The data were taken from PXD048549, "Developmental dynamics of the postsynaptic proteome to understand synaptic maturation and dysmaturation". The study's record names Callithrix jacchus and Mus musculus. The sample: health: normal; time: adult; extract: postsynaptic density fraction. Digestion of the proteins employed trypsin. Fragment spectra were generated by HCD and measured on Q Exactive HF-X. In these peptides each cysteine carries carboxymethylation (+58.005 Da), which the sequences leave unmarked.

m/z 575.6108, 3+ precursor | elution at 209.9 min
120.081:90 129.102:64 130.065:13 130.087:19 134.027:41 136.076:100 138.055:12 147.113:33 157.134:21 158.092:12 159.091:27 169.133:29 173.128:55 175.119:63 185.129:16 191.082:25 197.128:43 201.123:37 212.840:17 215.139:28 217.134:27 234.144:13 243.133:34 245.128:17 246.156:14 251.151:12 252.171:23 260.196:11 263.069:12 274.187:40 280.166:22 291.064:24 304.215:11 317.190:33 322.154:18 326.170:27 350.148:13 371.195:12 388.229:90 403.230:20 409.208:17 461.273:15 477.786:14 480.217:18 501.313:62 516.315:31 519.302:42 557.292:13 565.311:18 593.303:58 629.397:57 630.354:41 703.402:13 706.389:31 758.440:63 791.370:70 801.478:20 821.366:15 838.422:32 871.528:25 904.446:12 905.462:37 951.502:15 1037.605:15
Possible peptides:
  LEQSYEALCELAAAR (confidence 99%)
Formula: C73H117N19O27S; Monoisotopic mass: 1723.8087 Da; Error: +1.1 ppm; Backbone bonds with an ion: 10 of 14; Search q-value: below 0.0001; Protein: Spectrin beta chain (SPTBN2, A0A8I3WMR6); Protein positions: 626-640; Measured neutral mass: 1723.811 Da; Order not shown by the fragments: L1-E2, S4-A7
Peak annotations: 136.076 imm Y; 158.092 y1-NH3+; 175.119 y1+; 215.139 a2+; 243.133 b2+; 246.156 y2+; 317.190 y3+; 371.195 b3+; 388.229 y4+; 501.313 y5+; 630.354 y6+; 791.370 y7+; 821.366 b7+; 904.446 y8+